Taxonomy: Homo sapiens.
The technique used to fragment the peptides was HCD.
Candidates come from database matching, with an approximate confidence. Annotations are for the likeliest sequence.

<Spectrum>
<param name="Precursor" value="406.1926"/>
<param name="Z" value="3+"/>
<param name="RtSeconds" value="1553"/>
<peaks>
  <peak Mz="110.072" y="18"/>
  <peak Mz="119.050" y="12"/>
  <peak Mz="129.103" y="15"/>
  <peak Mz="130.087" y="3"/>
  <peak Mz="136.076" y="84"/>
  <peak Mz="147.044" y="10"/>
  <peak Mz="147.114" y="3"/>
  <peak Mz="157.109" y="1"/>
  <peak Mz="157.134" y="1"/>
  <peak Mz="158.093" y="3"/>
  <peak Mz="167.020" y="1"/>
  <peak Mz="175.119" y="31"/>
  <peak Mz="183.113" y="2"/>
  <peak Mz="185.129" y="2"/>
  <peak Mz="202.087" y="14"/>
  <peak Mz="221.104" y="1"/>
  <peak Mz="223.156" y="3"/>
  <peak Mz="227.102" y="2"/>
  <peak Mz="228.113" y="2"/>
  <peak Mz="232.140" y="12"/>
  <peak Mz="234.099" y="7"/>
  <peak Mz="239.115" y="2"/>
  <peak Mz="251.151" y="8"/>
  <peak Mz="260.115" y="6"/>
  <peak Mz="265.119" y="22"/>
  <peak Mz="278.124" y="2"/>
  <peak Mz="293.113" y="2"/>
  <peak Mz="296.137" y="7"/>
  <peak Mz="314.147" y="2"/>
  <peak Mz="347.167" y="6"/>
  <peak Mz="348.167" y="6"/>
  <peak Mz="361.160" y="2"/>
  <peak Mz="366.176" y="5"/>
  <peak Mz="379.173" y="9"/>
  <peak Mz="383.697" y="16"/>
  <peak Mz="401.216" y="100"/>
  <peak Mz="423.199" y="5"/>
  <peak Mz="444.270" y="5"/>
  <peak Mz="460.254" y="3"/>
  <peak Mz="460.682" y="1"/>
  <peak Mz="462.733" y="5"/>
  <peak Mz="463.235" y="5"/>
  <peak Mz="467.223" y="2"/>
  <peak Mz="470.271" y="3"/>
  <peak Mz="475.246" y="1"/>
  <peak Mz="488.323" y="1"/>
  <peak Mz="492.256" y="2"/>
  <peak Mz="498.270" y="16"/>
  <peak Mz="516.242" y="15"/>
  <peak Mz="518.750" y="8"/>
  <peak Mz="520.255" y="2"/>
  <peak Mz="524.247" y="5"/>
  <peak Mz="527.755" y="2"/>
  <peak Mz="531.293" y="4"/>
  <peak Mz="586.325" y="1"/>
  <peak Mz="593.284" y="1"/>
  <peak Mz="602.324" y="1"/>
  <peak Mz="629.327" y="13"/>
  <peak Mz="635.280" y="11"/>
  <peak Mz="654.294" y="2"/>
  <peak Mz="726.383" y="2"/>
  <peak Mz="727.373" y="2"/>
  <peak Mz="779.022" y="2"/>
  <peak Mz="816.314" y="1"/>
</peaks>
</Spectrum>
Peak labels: y1 +R at 175.119, y3 +PE at 401.216, y4 +D at 516.242, y5 +L at 629.327, y6^2 +H at 383.697, y8^2 +GT at 462.733, b2 +YE at 293.113, y1-18 at 157.109, y1-17 at 158.093, a2 at 265.119, int TH-18 at 221.104, int HL-28 at 223.156, int PE at 227.102, int TH at 239.115, int HL at 251.151, int GTH-18 at 278.124, int GTH at 296.137, int HLD at 366.176, int THLD at 467.223, H immonium at 110.072, Y immonium at 136.076, y8^2+i at 463.235
Sequence: YEGTHLDPER (0.99)
Explained intensity: 64% | Bond coverage: 6 of 9 | Species: Homo sapiens | Observed mass: 1215.556 Da